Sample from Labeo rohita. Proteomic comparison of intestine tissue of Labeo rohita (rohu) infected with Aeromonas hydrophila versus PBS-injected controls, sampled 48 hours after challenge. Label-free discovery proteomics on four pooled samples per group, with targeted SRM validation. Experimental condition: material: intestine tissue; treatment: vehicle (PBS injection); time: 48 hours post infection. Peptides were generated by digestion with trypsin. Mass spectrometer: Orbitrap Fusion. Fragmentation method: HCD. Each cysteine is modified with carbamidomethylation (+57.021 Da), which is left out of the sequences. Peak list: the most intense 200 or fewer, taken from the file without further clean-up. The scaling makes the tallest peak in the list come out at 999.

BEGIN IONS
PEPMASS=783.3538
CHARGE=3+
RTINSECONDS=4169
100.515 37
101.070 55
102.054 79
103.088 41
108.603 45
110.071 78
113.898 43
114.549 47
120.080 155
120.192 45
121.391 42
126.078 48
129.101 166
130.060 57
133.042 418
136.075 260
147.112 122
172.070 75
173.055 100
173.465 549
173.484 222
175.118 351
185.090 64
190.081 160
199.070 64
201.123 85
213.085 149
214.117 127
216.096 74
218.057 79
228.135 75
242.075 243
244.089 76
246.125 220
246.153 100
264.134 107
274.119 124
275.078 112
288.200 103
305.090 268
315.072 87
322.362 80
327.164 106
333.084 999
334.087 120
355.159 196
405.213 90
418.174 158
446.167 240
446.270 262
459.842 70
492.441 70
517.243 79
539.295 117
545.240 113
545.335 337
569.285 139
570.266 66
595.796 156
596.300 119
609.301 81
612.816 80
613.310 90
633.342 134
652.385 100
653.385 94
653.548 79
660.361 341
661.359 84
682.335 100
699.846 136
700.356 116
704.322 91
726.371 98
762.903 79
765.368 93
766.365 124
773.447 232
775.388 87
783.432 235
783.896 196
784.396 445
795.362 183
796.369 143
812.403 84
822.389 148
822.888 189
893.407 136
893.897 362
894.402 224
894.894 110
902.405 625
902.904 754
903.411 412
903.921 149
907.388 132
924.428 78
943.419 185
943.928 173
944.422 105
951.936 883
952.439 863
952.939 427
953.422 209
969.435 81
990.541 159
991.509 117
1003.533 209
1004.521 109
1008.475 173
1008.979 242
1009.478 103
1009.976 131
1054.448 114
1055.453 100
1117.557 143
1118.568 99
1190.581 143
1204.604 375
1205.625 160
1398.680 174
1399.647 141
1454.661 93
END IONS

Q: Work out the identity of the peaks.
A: immonium E at 102.054, immonium H at 110.071, immonium C(cam) at 133.042, b2 at 173.055, y1 at 175.118, internal-SL at 201.123, internal-NT at 216.096, internal-GC at 218.057, internal-CI-CO at 246.125, internal-CI at 274.119, internal-CN at 275.078, y2 at 288.200, a3 at 305.090, b3-H2O at 315.072, b3 at 333.084, b3 M+1 at 334.087, a4 at 418.174, b4 at 446.167, y4 at 446.270, a5 at 517.243, b5 at 545.240, y5 at 545.335, y6 at 660.361, y6 M+1 at 661.359, y13 2+ at 699.846, y14 2+ at 765.368, y7 at 773.447, y15 2+ at 822.389, y15 2+ M+1 at 822.888, y16-H2O 2+ at 893.407, y16-NH3 2+ at 893.897, y16-NH3 2+ M+1 at 894.402, y16 2+ at 902.405, y16 2+ M+1 at 902.904, y16 2+ M+2 at 903.411, y16 2+ M+3 at 903.921, y17-NH3 2+ at 943.419, y17-NH3 2+ M+1 at 943.928, y17-NH3 2+ M+2 at 944.422, y17 2+ at 951.936, y17 2+ M+1 at 952.439, y17 2+ M+2 at 952.939, y9 at 1003.533, y18 2+ at 1008.475, y18 2+ M+1 at 1008.979, y18 2+ M+2 at 1009.478, y18 2+ M+3 at 1009.976, y11 at 1204.604, y13 at 1398.680

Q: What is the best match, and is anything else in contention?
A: N(+0.98)GCIVCNMGHSNTEIDVASLR (prob. 0.95)

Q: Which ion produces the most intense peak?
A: The peak at m/z 333.084 comes from b3, that is, the first 3 residues (NGC), charge 1+.

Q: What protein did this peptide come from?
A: S-adenosyl-L-homocysteine hydrolase NAD binding domain-containing protein (H4Q32_007322, A0ABQ8MG28), residues 450 to 470; it is shared, with other genes numbering 4.

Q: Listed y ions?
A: y1, y2, y4, y5, y6, y7, y9, y11, y13, y14, y15, y16, y17 and y18.